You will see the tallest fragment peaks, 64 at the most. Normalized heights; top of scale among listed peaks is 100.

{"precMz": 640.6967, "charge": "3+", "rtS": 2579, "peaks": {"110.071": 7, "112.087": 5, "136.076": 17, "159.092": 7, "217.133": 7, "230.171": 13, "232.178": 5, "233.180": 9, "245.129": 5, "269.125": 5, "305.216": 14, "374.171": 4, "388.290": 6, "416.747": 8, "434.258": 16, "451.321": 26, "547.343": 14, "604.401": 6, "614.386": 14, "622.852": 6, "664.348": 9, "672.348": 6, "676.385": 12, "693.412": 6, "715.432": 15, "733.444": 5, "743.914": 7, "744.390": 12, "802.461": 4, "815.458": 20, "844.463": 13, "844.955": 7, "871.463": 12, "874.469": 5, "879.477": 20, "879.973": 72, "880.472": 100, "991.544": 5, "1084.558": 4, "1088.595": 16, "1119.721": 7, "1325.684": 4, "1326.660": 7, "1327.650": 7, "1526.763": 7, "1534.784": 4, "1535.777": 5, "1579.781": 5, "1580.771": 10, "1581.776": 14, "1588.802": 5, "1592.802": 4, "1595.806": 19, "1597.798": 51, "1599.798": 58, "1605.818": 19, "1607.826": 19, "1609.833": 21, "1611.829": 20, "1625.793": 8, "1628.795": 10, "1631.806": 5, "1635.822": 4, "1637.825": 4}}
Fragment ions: 451.321 = y1+, 614.386 = y2+, 715.432 = y3+, 991.544 = y5+, 1088.595 = y6+, 622.852 = y7++, 743.914 = y9++, 434.258 = b1+, 547.343 = b2+, 676.385 = b3+, 416.747 = b4++, 815.458 = b4-NH3+, 374.171 = internal PFE, 112.087 = imm(R-NH3), 136.076 = imm(Y), 305.216 = intact tag
Putative peptide: (+304.21)-EIERPFETYK(+304.21)
Chance of being right: 99%
Calculated mass: 1919.0650 Da
Matched intensity: 23%
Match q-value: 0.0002
Source protein: Proliferation marker protein Ki-67 (MKI67, P46013)
Protein positions: 924-933
Species: Homo sapiens

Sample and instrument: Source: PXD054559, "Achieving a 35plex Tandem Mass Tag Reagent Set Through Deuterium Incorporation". The origin of the sample is Homo sapiens. Conditions of this sample: material: cells. Proteolytic enzyme: trypsin. Fragmentation was done with HCD.